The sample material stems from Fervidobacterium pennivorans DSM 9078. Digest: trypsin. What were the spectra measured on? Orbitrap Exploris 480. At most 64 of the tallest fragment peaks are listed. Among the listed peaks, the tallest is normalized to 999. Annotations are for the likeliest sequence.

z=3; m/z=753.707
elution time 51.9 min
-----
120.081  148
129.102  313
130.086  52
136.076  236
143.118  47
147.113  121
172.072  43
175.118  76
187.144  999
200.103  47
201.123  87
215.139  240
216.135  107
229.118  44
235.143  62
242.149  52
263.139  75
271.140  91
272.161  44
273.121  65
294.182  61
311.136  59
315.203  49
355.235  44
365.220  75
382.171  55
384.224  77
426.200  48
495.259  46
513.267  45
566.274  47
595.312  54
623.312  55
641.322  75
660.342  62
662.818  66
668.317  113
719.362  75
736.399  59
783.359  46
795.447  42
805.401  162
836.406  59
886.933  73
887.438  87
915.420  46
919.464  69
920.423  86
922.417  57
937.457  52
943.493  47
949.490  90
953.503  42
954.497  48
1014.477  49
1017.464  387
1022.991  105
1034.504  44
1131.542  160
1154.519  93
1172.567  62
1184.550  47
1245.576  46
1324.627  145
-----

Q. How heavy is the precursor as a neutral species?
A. That works out to 2258.099 Da: (m/z − 1.00728) × 3.

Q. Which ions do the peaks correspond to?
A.
| m/z | ion |
|---|---|
| 120.08 | imm(F) |
| 129.10 | y1-H2O+ |
| 130.09 | y1-NH3+ |
| 136.08 | imm(Y) |
| 147.11 | y1+ |
| 172.07 | int(GN) |
| 187.14 | a2+ |
| 215.14 | b2+ |
| 242.15 | int(AIG) |
| 272.16 | b3+ |
| 273.12 | int(GNT) |
| 294.18 | y2+ |
| 355.24 | int(AIGI) |
| 365.22 | y3+ |
| 662.82 | y12++ |
| 668.32 | y6+ |
| 719.36 | y13++ |
| 783.36 | y7+ |
| 805.40 | y15++ |
| 886.93 | y16++ |
| 887.44 | y16++ iso1 |
| 937.46 | y17++ |
| 1014.48 | y19-NH3++ |
| 1017.46 | y9+ |
| 1022.99 | y19++ |
| 1154.52 | y10+ |
| 1324.63 | y12+ |

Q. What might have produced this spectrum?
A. TLGNTYTAIGIHPHDSTDAFK
Assignment confidence: very high, 99%

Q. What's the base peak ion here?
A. Peak m/z 187.144 -> a2+: the first 2 residues (TL), charge 1+, minus CO.

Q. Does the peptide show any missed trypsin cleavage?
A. No site was missed.